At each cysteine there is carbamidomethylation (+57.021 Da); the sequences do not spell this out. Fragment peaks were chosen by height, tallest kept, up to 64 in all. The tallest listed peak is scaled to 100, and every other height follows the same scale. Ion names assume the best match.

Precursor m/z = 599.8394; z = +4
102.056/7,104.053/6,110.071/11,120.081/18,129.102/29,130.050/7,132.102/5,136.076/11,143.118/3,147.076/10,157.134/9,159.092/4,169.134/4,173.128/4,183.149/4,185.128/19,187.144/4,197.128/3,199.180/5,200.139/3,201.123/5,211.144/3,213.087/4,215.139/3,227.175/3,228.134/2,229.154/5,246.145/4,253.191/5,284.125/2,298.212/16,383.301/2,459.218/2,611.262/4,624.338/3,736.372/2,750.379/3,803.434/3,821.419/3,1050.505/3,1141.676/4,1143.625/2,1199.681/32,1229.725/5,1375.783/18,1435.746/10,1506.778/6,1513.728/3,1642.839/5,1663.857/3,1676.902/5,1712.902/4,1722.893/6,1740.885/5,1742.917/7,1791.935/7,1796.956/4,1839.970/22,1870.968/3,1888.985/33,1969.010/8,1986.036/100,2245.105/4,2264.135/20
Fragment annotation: 1986.036 y18, 1888.985 y17, 185.128 b2, 1375.783 y12, 298.212 b3, 110.071 immonium H, 147.076 y1, 157.134 a2, 1969.010 y18-NH3, 102.056 immonium E, 1791.935 y16, 130.050 y1-NH3, 199.180 int LL-CO, 1676.902 y15, 183.149 int LP-CO, 213.087 int PD, 1141.676 y10, 246.145 y2, 227.175 int LL, 803.434 y14 2+, 211.144 int LP, 1870.968 y17-H2O, 228.134 y2-H2O, 284.125 int PDA
Possible identities:
#1 LALLPPDATEPHGQLVRDKVVQ (0.99)
Mods: none; Share of listed intensity explained: 51%

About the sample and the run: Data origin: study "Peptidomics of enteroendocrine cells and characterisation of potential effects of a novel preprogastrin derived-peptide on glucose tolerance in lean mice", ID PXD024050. The sample originates from Mus musculus. Measurement was carried out with no protease digestion. Recorded on Q Exactive.